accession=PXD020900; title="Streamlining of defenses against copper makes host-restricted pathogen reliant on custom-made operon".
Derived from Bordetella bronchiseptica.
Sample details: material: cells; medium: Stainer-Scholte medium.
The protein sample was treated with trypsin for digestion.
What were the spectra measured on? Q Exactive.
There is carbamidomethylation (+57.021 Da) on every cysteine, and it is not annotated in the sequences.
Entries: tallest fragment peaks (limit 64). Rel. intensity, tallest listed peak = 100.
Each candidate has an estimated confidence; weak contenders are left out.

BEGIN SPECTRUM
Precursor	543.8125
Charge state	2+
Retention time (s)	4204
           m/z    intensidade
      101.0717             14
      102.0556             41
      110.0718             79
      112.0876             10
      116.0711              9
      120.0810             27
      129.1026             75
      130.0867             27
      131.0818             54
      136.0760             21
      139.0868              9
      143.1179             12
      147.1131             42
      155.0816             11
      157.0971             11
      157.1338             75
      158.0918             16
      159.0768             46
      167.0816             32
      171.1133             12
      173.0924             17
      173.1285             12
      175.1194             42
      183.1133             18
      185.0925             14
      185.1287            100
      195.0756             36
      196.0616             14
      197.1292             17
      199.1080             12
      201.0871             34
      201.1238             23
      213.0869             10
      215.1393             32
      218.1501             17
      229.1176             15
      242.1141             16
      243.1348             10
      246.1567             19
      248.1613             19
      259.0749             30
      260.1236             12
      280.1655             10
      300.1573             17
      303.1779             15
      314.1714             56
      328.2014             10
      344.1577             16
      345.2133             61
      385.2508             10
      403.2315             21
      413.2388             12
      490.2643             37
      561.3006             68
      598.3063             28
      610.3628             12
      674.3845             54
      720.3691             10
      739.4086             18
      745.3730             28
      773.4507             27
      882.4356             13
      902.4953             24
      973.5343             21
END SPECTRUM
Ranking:
1. IAEVIASGQAK, probability 99%
PTMs: none | Formula: C47H83N13O16 | Precursor mass error: +2.2 ppm | Cleavages seen: 9 of 10 | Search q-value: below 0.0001 | Protein match: NADH-quinone oxidoreductase subunit N (nuoN, A0ABR4RKY0) | Location: 194-204 | Observed mass: 1085.610 Da
Fragment assignments:
ion	m/z
immonium Q	101.0717
immonium E	102.0556
y1-H2O	129.1026
y1-NH3	130.0867
y1	147.1131
a2	157.1338
b2	185.1287
y2-NH3	201.1238
y2	218.1501
int(AEV)	300.1573
b3	314.1714
int(ASGQ)	344.1577
y4	403.2315
b4	413.2388
y5	490.2643
y6	561.3006
y7	674.3845
y8	773.4507
y9	902.4953
y10	973.5343